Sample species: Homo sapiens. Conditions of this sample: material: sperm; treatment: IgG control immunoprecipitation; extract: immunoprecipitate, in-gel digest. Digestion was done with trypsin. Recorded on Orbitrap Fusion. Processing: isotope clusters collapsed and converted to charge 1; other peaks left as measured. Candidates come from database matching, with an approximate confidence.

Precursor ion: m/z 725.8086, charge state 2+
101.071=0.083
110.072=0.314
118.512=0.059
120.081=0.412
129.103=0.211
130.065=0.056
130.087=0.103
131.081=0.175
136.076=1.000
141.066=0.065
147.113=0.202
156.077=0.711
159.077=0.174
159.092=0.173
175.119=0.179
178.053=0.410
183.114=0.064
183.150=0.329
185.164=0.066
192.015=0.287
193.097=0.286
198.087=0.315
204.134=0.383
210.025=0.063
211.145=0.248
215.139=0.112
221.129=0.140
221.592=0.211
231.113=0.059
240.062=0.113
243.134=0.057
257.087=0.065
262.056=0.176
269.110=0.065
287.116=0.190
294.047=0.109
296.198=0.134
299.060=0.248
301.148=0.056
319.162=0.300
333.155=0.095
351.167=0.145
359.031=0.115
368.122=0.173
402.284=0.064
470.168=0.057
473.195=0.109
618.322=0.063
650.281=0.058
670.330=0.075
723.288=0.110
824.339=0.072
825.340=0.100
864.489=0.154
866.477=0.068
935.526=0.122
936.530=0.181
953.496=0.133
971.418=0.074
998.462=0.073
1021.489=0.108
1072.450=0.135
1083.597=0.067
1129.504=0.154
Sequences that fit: {"ASGYTFTSYWMH": 0.99}
Modified residues: none; Elemental formula: C68H87N15O19S; Calculated monoisotopic mass: 1449.6023 Da; Bonds covered: 8 of 11; Neutral mass: 1449.603 Da
Explained peaks:
| m/z | ion |
|---|---|
| 110.072 | imm. H |
| 120.081 | imm. F |
| 131.081 | a2 |
| 136.076 | imm. Y |
| 141.066 | b2-H2O |
| 156.077 | y1 |
| 159.077 | b2 |
| 159.092 | imm. W |
| 198.087 | b3-H2O |
| 287.116 | y2 |
| 473.195 | y3 |
| 723.288 | y5 |
| 824.339 | y6 |
| 971.418 | y7 |
| 1072.450 | y8 |